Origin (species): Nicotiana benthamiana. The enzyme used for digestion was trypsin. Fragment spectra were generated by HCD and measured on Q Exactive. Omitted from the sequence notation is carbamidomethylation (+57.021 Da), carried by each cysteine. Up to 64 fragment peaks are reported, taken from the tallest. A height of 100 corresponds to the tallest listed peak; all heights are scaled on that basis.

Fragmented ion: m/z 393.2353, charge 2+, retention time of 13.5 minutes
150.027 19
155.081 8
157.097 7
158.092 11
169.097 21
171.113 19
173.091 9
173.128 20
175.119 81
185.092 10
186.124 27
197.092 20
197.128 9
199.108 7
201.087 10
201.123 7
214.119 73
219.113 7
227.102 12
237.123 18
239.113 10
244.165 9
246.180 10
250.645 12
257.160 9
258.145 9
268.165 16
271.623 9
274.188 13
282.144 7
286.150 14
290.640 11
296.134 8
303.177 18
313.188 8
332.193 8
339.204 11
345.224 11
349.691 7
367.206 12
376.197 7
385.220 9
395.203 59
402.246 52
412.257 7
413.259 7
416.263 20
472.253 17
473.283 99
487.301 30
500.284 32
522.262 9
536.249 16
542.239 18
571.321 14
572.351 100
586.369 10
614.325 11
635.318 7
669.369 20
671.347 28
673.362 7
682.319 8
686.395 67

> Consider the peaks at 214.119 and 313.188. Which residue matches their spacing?
Subtraction gives 99.069, which matches the residue mass of valine (V) (99.068).

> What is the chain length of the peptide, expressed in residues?
The peptide has 7 residues.

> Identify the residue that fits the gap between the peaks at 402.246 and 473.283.
Taking the difference yields 71.037, in agreement with alanine (A), residue mass 71.037.

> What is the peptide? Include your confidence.
  VNVAVQR - almost certain

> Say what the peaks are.
y1 at 175.119, y2 at 303.177, y3 at 402.246, y4 at 473.283, y5 at 572.351, y6 at 686.395, b2 at 214.119, b3 at 313.188, y1-NH3 at 158.092, y2-NH3 at 286.150, y3-NH3 at 385.220, y6-NH3 at 669.369, b2-NH3 at 197.092, a2 at 186.124, VA internal at 171.113

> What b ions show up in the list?
b2 and b3.

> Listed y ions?
y1, y2, y3, y4, y5 and y6.